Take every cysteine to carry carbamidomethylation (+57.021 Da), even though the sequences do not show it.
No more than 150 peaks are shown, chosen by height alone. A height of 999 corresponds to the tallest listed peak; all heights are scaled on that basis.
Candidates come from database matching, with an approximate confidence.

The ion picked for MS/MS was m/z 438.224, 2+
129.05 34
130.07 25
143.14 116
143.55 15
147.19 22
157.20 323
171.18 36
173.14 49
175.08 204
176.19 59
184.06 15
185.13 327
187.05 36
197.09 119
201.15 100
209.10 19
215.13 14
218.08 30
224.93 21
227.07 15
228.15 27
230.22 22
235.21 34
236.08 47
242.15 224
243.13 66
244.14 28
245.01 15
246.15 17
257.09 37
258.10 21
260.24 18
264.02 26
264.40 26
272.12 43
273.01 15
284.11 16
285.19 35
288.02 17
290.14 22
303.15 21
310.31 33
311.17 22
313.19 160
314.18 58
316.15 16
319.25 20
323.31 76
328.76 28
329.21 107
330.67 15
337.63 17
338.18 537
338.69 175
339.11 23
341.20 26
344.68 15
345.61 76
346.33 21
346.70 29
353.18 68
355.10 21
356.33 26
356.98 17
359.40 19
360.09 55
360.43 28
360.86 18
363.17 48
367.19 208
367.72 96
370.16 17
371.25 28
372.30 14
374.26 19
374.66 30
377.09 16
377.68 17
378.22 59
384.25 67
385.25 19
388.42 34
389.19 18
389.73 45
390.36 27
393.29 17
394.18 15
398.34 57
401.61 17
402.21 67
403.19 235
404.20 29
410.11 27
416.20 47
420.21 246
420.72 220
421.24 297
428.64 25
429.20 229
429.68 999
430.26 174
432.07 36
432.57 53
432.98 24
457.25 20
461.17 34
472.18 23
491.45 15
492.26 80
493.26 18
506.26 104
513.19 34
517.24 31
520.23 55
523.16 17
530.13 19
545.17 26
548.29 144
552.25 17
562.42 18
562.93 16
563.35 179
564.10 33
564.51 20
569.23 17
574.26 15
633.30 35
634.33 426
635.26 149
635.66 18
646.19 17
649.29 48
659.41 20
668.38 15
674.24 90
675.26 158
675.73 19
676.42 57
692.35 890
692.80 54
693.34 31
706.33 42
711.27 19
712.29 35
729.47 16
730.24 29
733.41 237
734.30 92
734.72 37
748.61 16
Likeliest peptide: AAVAAESEK, probability 0.99
Modifications: none
Elemental formula: C36H62N10O15
Monoisotopic mass: 874.4396 Da
Share of listed intensity explained: 27%
Bonds covered: 6 of 8
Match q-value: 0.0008
Source protein: Uncharacterized protein (AB1Y20_006965, A0AB34J1V7)
Species: Prymnesium parvum
Observed mass: 874.433 Da
Residues the ladder does not order: S7-E8
Annotation:
  143.14 b2
  147.19 y1
  242.15 b3
  313.19 b4
  363.17 y3
  367.19 y7(2+) or b5-NH3
  384.25 b5
  385.25 b5 isotope
  429.68 precursor-H2O(2+)
  492.26 y4
  493.26 y4 isotope
  563.35 y5
  634.33 y6
  635.26 y6 isotope
  733.41 y7
  734.30 y7 isotope

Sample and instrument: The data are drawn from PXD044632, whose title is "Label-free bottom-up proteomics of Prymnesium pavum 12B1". The origin of the sample is Prymnesium parvum. Conditions of this sample: strain: 12B1; material: lyophilized cell pellet; extract: tryptic peptides (urea/SDS lysate). The digesting enzyme was trypsin. Instrument: Orbitrap Fusion; fragmentation: CID. Expect fragment mass errors of up to 0.5 m/z.